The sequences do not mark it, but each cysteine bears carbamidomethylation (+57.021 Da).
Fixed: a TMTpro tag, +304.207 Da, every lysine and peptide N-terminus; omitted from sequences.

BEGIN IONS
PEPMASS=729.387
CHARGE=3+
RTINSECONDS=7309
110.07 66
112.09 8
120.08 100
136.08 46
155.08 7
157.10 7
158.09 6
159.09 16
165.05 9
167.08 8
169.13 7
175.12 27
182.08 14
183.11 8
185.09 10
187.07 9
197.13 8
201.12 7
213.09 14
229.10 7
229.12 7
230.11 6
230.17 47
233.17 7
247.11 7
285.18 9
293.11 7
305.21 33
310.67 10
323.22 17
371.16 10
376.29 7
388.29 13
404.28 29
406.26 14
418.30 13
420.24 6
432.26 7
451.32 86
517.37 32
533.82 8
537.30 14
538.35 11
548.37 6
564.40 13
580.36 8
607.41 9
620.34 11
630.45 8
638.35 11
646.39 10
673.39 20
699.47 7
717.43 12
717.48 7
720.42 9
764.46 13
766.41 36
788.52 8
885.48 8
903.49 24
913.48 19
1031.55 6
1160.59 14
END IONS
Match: TMTQFLEQGEATLSVAR
Posterior probability: 0.99
Mods: only the fixed ones | Elemental formula: C88[13C]7H157N23[15N]2O31S | Share of listed intensity explained: 34% | Backbone bonds with an ion: 12 of 16 | Residues whose order the peaks leave open: G9-E10, T12-L13, S14-A16
Fragment matches: 120.08 imm. F | 766.41 b4 | 305.21 cleaved tag | 175.12 y1 | 903.49 y9 | 913.48 b5 | 537.30 b2 | 1160.59 y11 | 406.26 b1 | 717.43 y7 | 620.34 b3-18 | 638.35 b3 | 646.39 y6 | 885.48 y9-18 | 112.09 imm. R-17 | 432.26 y4 | 1031.55 y10 | 158.09 y1-17

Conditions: The specimen is from Homo sapiens. The enzyme used for digestion was trypsin. Instrument and fragmentation method: Orbitrap Exploris 480, HCD.